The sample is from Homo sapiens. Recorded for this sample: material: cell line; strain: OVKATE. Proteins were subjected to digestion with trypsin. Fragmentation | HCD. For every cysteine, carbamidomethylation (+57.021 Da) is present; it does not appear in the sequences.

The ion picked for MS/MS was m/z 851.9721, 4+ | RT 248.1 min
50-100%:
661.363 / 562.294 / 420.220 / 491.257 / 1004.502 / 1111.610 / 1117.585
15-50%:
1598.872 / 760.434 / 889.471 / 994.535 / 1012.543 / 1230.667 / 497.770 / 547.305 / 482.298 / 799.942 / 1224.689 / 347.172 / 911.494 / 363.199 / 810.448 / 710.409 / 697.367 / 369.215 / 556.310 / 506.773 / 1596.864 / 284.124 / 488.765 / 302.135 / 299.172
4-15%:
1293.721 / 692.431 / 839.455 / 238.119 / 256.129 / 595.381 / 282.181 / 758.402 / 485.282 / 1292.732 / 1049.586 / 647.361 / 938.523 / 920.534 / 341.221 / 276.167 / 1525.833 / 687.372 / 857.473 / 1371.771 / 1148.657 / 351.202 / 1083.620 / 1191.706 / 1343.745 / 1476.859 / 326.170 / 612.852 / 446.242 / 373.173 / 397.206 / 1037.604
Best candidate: SQRLPDLTTVISVDAPLPGTLLLDEVVAAGSTR
Confidence: 0.99
Modified residues: none
Elemental formula: C149H254N40O50
Mass error: +0.9 ppm
Source protein: Medium-chain acyl-CoA ligase ACSF2, mitochondrial (ACSF2, Q96CM8)
Location: 207-239
Measured neutral mass: 3403.859 Da
Order not shown by the fragments: S1-L4, P5-D6, S12-D14, P16-L17, P18-T20, T32-R33
Annotation: 238.119: int(PGT-H2O), 256.129: int(PGT), 276.167: y2, 282.181: int(APL), 284.124: int(DAP), 299.172: int(VAAG), 302.135: int(SVD), 326.170: int(LPD), 341.221: int(VVAA), 363.199: y3, 369.215: int(LPGT), 373.173: int(SVDA), 397.206: int(DAPL), 420.220: y4, 482.298: int(PGTLL), 485.282: b4, 491.257: y5, 497.770: b9-H2O 2+, 506.773: b9 2+, 547.305: b10-H2O 2+, 556.310: b10 2+, 562.294: y6, 595.381: int(PGTLLL), 612.852: b11 2+, 647.361: b12-H2O 2+, 661.363: y7, 697.367: b6, 760.434: y8, 799.942: y16 2+, 810.448: b7, 889.471: y9, 911.494: b8, 994.535: b9-H2O, 1004.502: y10, 1012.543: b9, 1083.620: a10, 1111.610: b10, 1117.585: y11, 1224.689: b11, 1230.667: y12, 1293.721: b12-H2O, 1343.745: y13, 1525.833: b14, 1596.864: b15, 1598.872: y16